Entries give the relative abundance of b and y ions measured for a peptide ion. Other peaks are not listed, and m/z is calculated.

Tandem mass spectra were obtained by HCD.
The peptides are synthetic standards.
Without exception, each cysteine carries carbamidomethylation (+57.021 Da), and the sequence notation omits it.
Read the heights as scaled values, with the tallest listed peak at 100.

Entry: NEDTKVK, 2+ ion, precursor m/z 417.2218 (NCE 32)
m_z:147.113, y:51, ion:y1
m_z:238.166, y:4, ion:y4++
m_z:244.093, y:21, ion:b2
m_z:246.181, y:39, ion:y2
m_z:295.679, y:3, ion:y5++
m_z:359.120, y:5, ion:b3
m_z:360.200, y:4, ion:y6++
m_z:374.276, y:13, ion:y3
m_z:460.167, y:4, ion:b4
m_z:475.324, y:42, ion:y4
m_z:590.351, y:100, ion:y5
m_z:687.331, y:3, ion:b6
m_z:719.393, y:41, ion:y6

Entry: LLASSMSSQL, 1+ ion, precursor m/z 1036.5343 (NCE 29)
m_z:227.175, y:74, ion:b2
m_z:260.160, y:65, ion:y2
m_z:298.213, y:66, ion:b3
m_z:347.193, y:49, ion:y3
m_z:385.245, y:56, ion:b4
m_z:434.225, y:45, ion:y4
m_z:565.265, y:76, ion:y5
m_z:603.317, y:100, ion:b6
m_z:652.297, y:41, ion:y6
m_z:690.349, y:75, ion:b7
m_z:739.329, y:54, ion:y7
m_z:777.381, y:35, ion:b8
m_z:810.366, y:52, ion:y8
m_z:905.440, y:80, ion:b9
m_z:923.450, y:18, ion:y9

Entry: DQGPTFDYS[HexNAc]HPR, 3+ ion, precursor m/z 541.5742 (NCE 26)
m_z:175.119, y:2, ion:y1
m_z:244.093, y:100, ion:b2
m_z:272.172, y:49, ion:y2
m_z:301.114, y:27, ion:b3
m_z:409.231, y:14, ion:y3
m_z:499.215, y:5, ion:b5
m_z:661.804, y:13, ion:y9++
m_z:690.315, y:38, ion:y10++
m_z:761.310, y:4, ion:b7
m_z:862.405, y:2, ion:y5
m_z:977.432, y:2, ion:y6
m_z:1124.501, y:2, ion:y7

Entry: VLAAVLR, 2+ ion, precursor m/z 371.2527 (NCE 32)
m_z:175.119, y:22, ion:y1
m_z:213.160, y:16, ion:b2
m_z:284.197, y:3, ion:b3
m_z:288.203, y:4, ion:y2
m_z:355.234, y:3, ion:b4
m_z:387.271, y:6, ion:y3
m_z:458.309, y:21, ion:y4
m_z:529.346, y:100, ion:y5
m_z:642.430, y:25, ion:y6

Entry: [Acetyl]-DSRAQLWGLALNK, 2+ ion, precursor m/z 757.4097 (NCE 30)
m_z:147.113, y:12, ion:y1
m_z:261.156, y:37, ion:y2
m_z:374.240, y:16, ion:y3
m_z:401.178, y:3, ion:b3
m_z:445.277, y:14, ion:y4
m_z:450.222, y:2, ion:b7++
m_z:472.215, y:2, ion:b4
m_z:478.733, y:11, ion:b8++
m_z:535.275, y:6, ion:b9++
m_z:558.361, y:2, ion:y5
m_z:570.793, y:4, ion:b10++
m_z:600.274, y:6, ion:b5
m_z:615.382, y:10, ion:y6
m_z:678.891, y:100, ion:y12++
m_z:713.358, y:13, ion:b6
m_z:801.462, y:6, ion:y7
m_z:899.437, y:13, ion:b7
m_z:914.546, y:3, ion:y8
m_z:956.458, y:25, ion:b8
m_z:1069.542, y:17, ion:b9
m_z:1140.580, y:31, ion:b10
m_z:1253.664, y:18, ion:b11
m_z:1367.707, y:8, ion:b12

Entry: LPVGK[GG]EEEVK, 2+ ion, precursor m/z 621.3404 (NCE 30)
m_z:147.113, y:16, ion:y1
m_z:211.144, y:21, ion:b2
m_z:246.181, y:11, ion:y2
m_z:310.213, y:6, ion:b3
m_z:375.224, y:3, ion:y3
m_z:504.266, y:4, ion:y4
m_z:516.272, y:4, ion:y8++
m_z:564.798, y:100, ion:y9++
m_z:633.309, y:4, ion:y5
m_z:738.414, y:3, ion:b6
m_z:875.447, y:3, ion:y6
m_z:932.468, y:48, ion:y7
m_z:996.500, y:7, ion:b8
m_z:1031.537, y:30, ion:y8
m_z:1095.568, y:10, ion:b9
m_z:1128.589, y:13, ion:y9

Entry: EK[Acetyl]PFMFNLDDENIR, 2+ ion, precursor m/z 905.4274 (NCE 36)
m_z:175.119, y:33, ion:y1
m_z:288.203, y:9, ion:y2
m_z:300.155, y:37, ion:b2
m_z:397.208, y:4, ion:b3
m_z:402.246, y:22, ion:y3
m_z:531.289, y:69, ion:y4
m_z:544.277, y:1, ion:b4
m_z:646.315, y:69, ion:y5
m_z:675.317, y:1, ion:b5
m_z:755.853, y:2, ion:y12++
m_z:761.342, y:37, ion:y6
m_z:874.427, y:34, ion:y7
m_z:988.469, y:55, ion:y8
m_z:1049.512, y:20, ion:b8
m_z:1135.538, y:83, ion:y9
m_z:1266.578, y:69, ion:y10
m_z:1413.647, y:27, ion:y11
m_z:1510.699, y:100, ion:y12

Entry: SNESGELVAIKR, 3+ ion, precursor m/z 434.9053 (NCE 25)
m_z:175.119, y:7, ion:y1
m_z:202.082, y:44, ion:b2
m_z:208.653, y:1, ion:y3++
m_z:244.171, y:7, ion:y4++
m_z:293.705, y:7, ion:y5++
m_z:303.214, y:7, ion:y2
m_z:331.125, y:9, ion:b3
m_z:350.247, y:18, ion:y6++
m_z:414.769, y:6, ion:y7++
m_z:416.298, y:12, ion:y3
m_z:418.157, y:1, ion:b4
m_z:443.279, y:96, ion:y8++
m_z:486.795, y:100, ion:y9++
m_z:487.335, y:53, ion:y4
m_z:551.317, y:87, ion:y10++
m_z:586.404, y:33, ion:y5
m_z:604.221, y:2, ion:b6
m_z:608.338, y:13, ion:y11++
m_z:699.488, y:17, ion:y6
m_z:717.305, y:2, ion:b7
m_z:828.530, y:2, ion:y7
m_z:885.552, y:5, ion:y8
m_z:972.584, y:2, ion:y9

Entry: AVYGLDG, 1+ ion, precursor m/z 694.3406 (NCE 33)
m_z:171.113, y:68, ion:b2
m_z:191.066, y:56, ion:y2
m_z:304.150, y:29, ion:y3
m_z:334.176, y:100, ion:b3
m_z:361.172, y:13, ion:y4
m_z:391.198, y:85, ion:b4
m_z:504.282, y:9, ion:b5
m_z:524.235, y:41, ion:y5

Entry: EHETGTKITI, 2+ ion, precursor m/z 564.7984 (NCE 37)
m_z:132.102, y:14, ion:y1
m_z:233.150, y:66, ion:y2
m_z:267.109, y:100, ion:b2
m_z:346.234, y:1, ion:y3
m_z:392.185, y:2, ion:b7++
m_z:396.151, y:46, ion:b3
m_z:448.727, y:2, ion:b8++
m_z:474.329, y:5, ion:y4
m_z:497.199, y:9, ion:b4
m_z:499.251, y:10, ion:b9++
m_z:500.277, y:5, ion:y9++
m_z:554.221, y:8, ion:b5
m_z:575.376, y:1, ion:y5
m_z:632.398, y:3, ion:y6
m_z:655.268, y:22, ion:b6
m_z:733.445, y:6, ion:y7
m_z:783.363, y:15, ion:b7
m_z:862.488, y:7, ion:y8
m_z:896.447, y:5, ion:b8
m_z:997.495, y:2, ion:b9